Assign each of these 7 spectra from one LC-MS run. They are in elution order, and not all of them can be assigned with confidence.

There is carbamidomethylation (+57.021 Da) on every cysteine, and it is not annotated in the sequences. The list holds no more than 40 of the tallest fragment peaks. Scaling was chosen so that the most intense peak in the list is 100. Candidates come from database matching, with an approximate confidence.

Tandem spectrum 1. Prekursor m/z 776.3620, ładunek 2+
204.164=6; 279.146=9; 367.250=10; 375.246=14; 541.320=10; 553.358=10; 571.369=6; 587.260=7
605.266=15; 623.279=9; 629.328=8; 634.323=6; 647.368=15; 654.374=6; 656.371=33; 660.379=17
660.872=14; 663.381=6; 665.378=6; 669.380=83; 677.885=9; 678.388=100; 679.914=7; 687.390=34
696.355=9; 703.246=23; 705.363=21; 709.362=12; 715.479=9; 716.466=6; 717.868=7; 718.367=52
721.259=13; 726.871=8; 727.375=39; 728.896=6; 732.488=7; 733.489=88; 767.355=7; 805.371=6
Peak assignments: b_3-H2O 279.146, y_6 2+ 367.250, internal PPPVR[Label:13C(6)] 553.358, y_6-NH3 716.466, b_7-H3PO4 721.259, precursor-H3PO4 2+ 727.375, y_6 733.489, precursor-H2O 2+ 767.355
Putative peptide: APQT[Phospho]SSS[Phospho]PPPVR[Label:13C(6)]R[Label:13C(6)] (very weak, 10%); alternatively APQTS[Phospho]SS[Phospho]PPPVR[Label:13C(6)]R[Label:13C(6)] (very weak, 10%); alternatively APQTSS[Phospho]S[Phospho]PPPVR[Label:13C(6)]R[Label:13C(6)] (very weak, 5%)
The site of the modification is ambiguous.

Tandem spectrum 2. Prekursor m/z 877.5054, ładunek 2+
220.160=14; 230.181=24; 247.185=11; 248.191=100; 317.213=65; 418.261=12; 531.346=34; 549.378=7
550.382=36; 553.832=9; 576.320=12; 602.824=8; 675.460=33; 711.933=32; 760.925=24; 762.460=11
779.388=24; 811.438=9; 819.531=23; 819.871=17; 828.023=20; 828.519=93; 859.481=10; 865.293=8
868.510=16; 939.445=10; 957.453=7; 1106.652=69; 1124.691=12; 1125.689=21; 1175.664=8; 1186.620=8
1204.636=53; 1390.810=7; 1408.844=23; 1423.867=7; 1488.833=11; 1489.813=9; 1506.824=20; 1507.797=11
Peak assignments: internal SK[Label:2H(4)] 220.160, y_2-H2O 230.181, y_2 248.191, internal PSK[Label:2H(4)] 317.213, b_4 418.261, y_5 531.346, b_5 550.382, y_11-H3PO4 2+ 553.832, y_11 2+ 602.824, y_14-H3PO4 2+ 711.933, y_14 2+ 760.925, y_15-H3PO4 2+ 762.460, y_7 811.438, precursor-H3PO4 2+ 828.519, precursor-H2O 2+ 868.510, y_11-H3PO4 1106.652, b_11-H3PO4 1125.689, y_11-H2O 1186.620, y_11 1204.636, b_14-H3PO4 1408.844, b_14-H2O 1488.833, b_14-NH3 1489.813, b_14 1506.824
Putative peptide: K[Label:2H(4)]TPSK[Label:2H(4)]PPAQLS[Phospho]PSVPK[Label:2H(4)] (strong, 90%)
Chemical formula: C75H117[2H]12N20O25P
Calculated monoisotopic mass: 1752.9929 Da
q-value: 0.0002

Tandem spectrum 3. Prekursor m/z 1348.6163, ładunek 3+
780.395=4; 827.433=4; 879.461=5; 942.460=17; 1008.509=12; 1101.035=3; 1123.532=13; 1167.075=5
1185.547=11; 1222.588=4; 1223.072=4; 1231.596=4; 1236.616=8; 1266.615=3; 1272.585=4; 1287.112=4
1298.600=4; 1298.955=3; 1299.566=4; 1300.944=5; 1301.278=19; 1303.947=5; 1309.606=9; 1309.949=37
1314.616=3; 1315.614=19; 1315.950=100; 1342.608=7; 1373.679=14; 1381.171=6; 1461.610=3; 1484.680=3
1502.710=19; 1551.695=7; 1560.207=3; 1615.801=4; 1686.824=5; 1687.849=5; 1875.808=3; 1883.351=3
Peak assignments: y_6 780.395, b_7 827.433, y_7 879.461, b_8 942.460, y_8 1008.509, y_18 2+ 1101.035, y_9 1123.532, y_19 2+ 1167.075, b_11 1185.547, b_22-H3PO4 2+ 1222.588, y_20 2+ 1231.596, y_10 1236.616, b_23-H3PO4 2+ 1287.112, precursor-H3PO4 3+ 1315.950, precursor-H2O 3+ 1342.608, y_11 1373.679, y_23-H3PO4 2+ 1381.171, y_12 1502.710, y_26 2+ 1551.695, y_27-H3PO4 2+ 1560.207, y_13 1615.801, y_14 1686.824, b_33-H3PO4 2+ 1883.351
Putative peptide: K[Label:2H(4)]ELNSNHDGADETS[Phospho]EK[Label:2H(4)]EQQEAIEHIDEVQNEIDR[Label:13C(6)] (weak, 55%); alternatively K[Label:2H(4)]ELNSNHDGADET[Phospho]SEK[Label:2H(4)]EQQEAIEHIDEVQNEIDR[Label:13C(6)] (very weak, 30%)
The site of the modification is ambiguous.

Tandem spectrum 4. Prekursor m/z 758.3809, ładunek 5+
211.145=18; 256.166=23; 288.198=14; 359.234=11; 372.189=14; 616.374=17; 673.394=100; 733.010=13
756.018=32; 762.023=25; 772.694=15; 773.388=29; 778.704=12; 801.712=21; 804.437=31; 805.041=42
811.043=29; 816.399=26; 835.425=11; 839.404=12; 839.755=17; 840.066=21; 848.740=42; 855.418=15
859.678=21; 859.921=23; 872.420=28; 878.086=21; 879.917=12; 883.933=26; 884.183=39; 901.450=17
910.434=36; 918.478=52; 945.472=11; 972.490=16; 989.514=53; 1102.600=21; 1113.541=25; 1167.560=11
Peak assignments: internal IP 211.145, b_3 256.166, y_2 288.198, y_3 359.234, y_6 616.374, y_7 673.394, y_8 804.437, y_9-NH3 901.450, y_9 918.478, y_19 2+ 945.472, y_10-NH3 972.490, y_10 989.514, y_11 1102.600, y_30 3+ 1113.541, b_33 3+ 1167.560
Putative peptide: AAIPPPVYEEQDR[Label:13C(6)]PR[Label:13C(6)]S[Phospho]PTGPSNSFLANMGGTVAHK[Label:2H(4)] (moderate, 70%); alternatively AAIPPPVYEEQDR[Label:13C(6)]PR[Label:13C(6)]SPTGPS[Phospho]NSFLANMGGTVAHK[Label:2H(4)] (very weak, 5%); alternatively AAIPPPVYEEQDR[Label:13C(6)]PR[Label:13C(6)]SPTGPSNS[Phospho]FLANMGGTVAHK[Label:2H(4)] (very weak, 5%)
The site of the modification is ambiguous.

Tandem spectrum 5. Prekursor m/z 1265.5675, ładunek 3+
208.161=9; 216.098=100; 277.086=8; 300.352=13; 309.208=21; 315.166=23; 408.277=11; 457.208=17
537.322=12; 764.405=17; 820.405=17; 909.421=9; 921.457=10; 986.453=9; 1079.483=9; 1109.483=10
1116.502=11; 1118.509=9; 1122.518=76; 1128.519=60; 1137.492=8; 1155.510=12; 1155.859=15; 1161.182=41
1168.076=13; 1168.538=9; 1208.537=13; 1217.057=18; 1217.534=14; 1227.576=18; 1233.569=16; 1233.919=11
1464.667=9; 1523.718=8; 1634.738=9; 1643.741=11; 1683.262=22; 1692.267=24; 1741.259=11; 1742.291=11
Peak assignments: y_2 208.161, b_2 216.098, y_3 309.208, b_3 315.166, y_4 408.277, internal PPFD 457.208, y_5 537.322, y_18-NH3 2+ 986.453
Putative peptide: SQVPPFDS[Phospho]HEVAEVGFSSNDDEDK[Label:2H(4)]DDDVIEVTGK[Label:2H(4)] (very weak, 35%); alternatively SQVPPFDSHEVAEVGFS[Phospho]SNDDEDK[Label:2H(4)]DDDVIEVTGK[Label:2H(4)] (very weak, 10%); alternatively SQVPPFDSHEVAEVGFSS[Phospho]NDDEDK[Label:2H(4)]DDDVIEVTGK[Label:2H(4)] (very weak, 10%)
The site of the modification is ambiguous.

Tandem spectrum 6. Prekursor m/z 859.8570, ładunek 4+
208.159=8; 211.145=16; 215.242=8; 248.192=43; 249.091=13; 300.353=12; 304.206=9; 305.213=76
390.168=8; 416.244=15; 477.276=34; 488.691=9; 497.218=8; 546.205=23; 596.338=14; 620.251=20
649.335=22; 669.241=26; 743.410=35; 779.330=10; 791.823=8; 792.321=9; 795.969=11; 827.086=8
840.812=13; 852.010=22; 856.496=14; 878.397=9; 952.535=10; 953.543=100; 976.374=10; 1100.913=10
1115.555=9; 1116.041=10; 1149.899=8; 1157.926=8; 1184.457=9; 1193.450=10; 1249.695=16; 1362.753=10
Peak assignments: y_2 208.159, internal PL 211.145, y_3 305.213, b_7-H3PO4 2+ 390.168, y_4-NH3 416.244, y_8 2+ 477.276, b_8 2+ 488.691, b_9-H3PO4 2+ 497.218, b_9 2+ 546.205, y_5 596.338, b_11-H3PO4 2+ 620.251, internal PLFYQ 649.335, b_11 2+ 669.241, y_6 743.410, b_7-H3PO4 779.330, b_14-H3PO4 2+ 791.823, b_14-H3PO4 2+ isotope 792.321, b_14 2+ 840.812, y_7 856.496, b_8-H3PO4 878.397, y_8 953.543, b_8 976.374, b_20-H3PO4 2+ 1100.913, b_20 2+ 1149.899, b_21-H3PO4 2+ 1157.926, b_22-H3PO4 2+ 1193.450
Putative peptide: HGS[Phospho]SR[Label:13C(6)]S[Phospho]VVDMDLDDTDDGDDNAPLFYQPGK[Label:2H(4)] (very weak, 35%); alternatively HGSS[Phospho]R[Label:13C(6)]S[Phospho]VVDMDLDDTDDGDDNAPLFYQPGK[Label:2H(4)] (very weak, 30%); alternatively HGS[Phospho]S[Phospho]R[Label:13C(6)]SVVDMDLDDTDDGDDNAPLFYQPGK[Label:2H(4)] (very weak, 25%)
The site of the modification is ambiguous.

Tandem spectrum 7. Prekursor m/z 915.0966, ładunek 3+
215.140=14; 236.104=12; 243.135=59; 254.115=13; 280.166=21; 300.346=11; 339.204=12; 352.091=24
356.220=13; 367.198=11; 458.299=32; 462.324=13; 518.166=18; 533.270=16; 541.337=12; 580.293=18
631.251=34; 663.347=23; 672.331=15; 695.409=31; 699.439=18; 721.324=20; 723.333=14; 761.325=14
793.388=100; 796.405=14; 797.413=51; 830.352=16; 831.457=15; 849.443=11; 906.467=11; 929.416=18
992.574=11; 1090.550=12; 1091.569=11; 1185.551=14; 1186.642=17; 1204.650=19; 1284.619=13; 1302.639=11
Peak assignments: a_2 215.140, b_2 243.135, internal PSS[Phospho] 352.091, b_3 356.220, y_4 458.299, y_5-H3PO4 541.337, y_11-H3PO4 2+ 580.293, y_13-H3PO4 2+ 672.331, y_7-H3PO4 695.409, y_13 2+ 721.324, y_7 793.388, y_8 906.467, y_10-H3PO4 992.574, y_10 1090.550, b_11-H2O 1185.551, b_12-H3PO4 1204.650, b_12-H2O 1284.619, b_12 1302.639
Putative peptide: IEIPVT[Phospho]PTGQSVPSS[Phospho]PSIPGT[Phospho]PTLK (moderate, 65%); alternatively IEIPVTPT[Phospho]GQSVPSS[Phospho]PSIPGT[Phospho]PTLK (very weak, 10%); alternatively IEIPVTPTGQS[Phospho]VPSS[Phospho]PSIPGT[Phospho]PTLK (very weak, 5%); alternatively IEIPVT[Phospho]PTGQSVPS[Phospho]SPSIPGT[Phospho]PTLK (very weak, 5%)
The site of the modification is ambiguous.

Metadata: The sample derives from Homo sapiens. The study asks why CD22BBz CAR T-cells respond poorly to antigen-low leukemia, using SILAC phosphoproteomics. CD22BBz CAR Jurkat cells were co-incubated for 15 minutes with NALM6 cells expressing wild-type or low CD22. Heavy and light CAR-Jurkat cells were mixed per replicate, with label-flip in two of four replicates. The enzyme used for digestion was trypsin. Fragmentation by HCD; spectra measured on Q Exactive HF-X.